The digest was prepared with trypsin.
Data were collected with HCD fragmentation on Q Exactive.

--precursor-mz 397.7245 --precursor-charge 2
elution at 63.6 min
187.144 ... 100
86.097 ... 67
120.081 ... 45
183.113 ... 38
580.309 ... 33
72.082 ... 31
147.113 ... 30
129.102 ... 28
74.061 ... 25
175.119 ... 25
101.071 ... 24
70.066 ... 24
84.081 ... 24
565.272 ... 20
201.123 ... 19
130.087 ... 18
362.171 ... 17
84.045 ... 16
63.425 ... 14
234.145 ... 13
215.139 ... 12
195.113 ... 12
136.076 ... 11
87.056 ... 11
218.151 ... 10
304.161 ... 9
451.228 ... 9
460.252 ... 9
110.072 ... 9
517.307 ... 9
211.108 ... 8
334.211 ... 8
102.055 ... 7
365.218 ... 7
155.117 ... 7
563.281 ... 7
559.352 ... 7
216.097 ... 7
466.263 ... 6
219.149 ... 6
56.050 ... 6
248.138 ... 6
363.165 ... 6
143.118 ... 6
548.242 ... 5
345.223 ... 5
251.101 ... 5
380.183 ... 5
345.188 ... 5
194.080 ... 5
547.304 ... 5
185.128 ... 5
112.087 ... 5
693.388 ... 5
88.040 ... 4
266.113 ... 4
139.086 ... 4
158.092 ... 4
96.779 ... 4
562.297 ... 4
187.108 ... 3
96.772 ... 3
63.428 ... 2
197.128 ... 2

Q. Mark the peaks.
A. a1+ = 74.061 | imm. K-NH3 = 84.081 | imm. L/I = 86.097 | imm. N = 87.056 | imm. F = 120.081 | y1-H2O+ = 129.102 | y1-NH3+ = 130.087 | y1+ = 147.113 | a2+ = 187.144 | b2-H2O+ = 197.128 | y2-NH3+ = 201.123 | b2+ = 215.139 | int. NT = 216.097 | y2+ = 218.151 | int. NTF = 363.165 | y3+ = 365.218 | y4+ = 466.263 | y5-H2O+ = 562.297 | y5-NH3+ = 563.281 | y5+ = 580.309 | y6+ = 693.388

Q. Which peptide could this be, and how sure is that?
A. TLNTFAK, probability 0.99